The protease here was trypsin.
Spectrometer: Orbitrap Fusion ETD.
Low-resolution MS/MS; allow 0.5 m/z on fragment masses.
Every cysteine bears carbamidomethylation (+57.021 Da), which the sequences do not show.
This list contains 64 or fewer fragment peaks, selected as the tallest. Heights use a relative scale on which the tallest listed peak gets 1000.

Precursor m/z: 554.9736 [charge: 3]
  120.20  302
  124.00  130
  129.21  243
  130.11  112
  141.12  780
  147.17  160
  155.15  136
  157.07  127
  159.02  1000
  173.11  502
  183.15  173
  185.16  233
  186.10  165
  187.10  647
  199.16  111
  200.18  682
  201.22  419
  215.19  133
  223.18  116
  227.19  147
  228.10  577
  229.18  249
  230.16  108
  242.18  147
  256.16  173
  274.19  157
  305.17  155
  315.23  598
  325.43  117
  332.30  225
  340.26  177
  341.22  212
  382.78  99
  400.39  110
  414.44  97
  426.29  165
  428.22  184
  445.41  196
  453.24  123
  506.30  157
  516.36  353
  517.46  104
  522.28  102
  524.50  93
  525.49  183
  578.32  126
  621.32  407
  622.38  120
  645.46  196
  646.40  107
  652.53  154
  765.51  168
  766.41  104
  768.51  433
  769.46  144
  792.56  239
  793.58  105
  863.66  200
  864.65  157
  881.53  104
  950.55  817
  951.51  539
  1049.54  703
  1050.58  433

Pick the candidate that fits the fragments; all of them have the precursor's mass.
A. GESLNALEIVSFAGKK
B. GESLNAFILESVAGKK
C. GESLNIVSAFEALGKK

C fits best. Totals of matched b and y ions: 4 for A, 4 for B and 13 for C.

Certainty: very strong, 99%
Ions assigned:
| m/z | ion |
|---|---|
| 159.02 | a(2) |
| 950.55 | y(9) |
| 1049.54 | y(10) |
| 187.10 | b(2) |
| 315.23 | y(3)-NH3 |
| 951.51 | y(9) isotope |
| 1050.58 | y(10) isotope |
| 516.36 | y(5) |
| 120.20 | Imm-F |
| 129.21 | y(1)-H2O |
| 792.56 | y(7) |
| 332.30 | y(3) |
| 863.66 | y(8) |
| 645.46 | y(6) |
| 445.41 | y(4) |
| 525.49 | y(10)^2 |
| 256.16 | b(3)-H2O |
| 147.17 | y(1) |
| 274.19 | b(3) |
| 223.18 | y(4)^2 |
| 646.40 | y(6) isotope |
| 793.58 | y(7) isotope |
| 517.46 | y(5) isotope |